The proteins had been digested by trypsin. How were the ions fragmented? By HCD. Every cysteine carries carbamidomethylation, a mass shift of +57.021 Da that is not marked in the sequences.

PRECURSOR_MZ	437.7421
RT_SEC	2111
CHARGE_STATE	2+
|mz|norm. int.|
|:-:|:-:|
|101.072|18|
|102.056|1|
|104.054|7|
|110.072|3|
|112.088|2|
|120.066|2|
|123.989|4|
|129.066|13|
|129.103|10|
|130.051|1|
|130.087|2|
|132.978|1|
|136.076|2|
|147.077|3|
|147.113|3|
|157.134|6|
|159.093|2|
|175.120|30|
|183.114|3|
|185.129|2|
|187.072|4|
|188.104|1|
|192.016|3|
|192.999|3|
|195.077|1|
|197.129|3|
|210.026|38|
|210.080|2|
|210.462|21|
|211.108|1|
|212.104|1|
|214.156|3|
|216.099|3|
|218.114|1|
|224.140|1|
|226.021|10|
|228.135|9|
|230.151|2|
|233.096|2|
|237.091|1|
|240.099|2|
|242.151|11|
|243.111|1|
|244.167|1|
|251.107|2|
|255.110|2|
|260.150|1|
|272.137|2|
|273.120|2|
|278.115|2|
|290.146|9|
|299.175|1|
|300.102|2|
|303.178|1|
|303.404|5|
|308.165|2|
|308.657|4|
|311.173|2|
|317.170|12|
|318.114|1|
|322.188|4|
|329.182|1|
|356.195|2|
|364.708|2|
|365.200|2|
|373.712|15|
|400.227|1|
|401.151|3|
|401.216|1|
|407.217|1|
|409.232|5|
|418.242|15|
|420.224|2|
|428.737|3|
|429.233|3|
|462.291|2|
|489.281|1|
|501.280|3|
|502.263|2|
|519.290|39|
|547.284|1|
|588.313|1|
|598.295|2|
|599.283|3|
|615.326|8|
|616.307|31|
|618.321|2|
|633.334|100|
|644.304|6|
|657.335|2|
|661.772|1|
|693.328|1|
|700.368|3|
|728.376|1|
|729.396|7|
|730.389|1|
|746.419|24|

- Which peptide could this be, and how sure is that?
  {"GAINTKDR": "near certain"}

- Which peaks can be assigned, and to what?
  y5: 633.334
y4: 519.290
y5-NH3: 616.307
y1: 175.120
y6: 746.419
a2: 101.072
y3: 418.242
y6^2: 373.712
b2: 129.066
y5^2: 317.170
b3: 242.151
y2: 290.146
int(IN): 228.135
y5-H2O: 615.326
y6-NH3: 729.396
int(AI-CO): 157.134
y7^2: 409.232
y5-NH3^2: 308.657
b7: 700.368
y4-H2O: 501.280
prec-H2O^2: 428.737
a3: 214.156
prec-NH3^2: 429.233
int(NT): 216.099
y6-H2O^2: 364.708
y2-NH3: 273.120
int(AI): 185.129
b4: 356.195
y4-NH3: 502.263
y5-H2O^2: 308.165
y6-NH3^2: 365.200
int(TK): 230.151
int(INT-H2O): 311.173
Imm-R-NH3: 112.088
y2-H2O: 272.137
b3-H2O: 224.140
int(NT-CO): 188.104
y4^2: 260.150
int(INT): 329.182
int(AIN): 299.175
y3-NH3: 401.216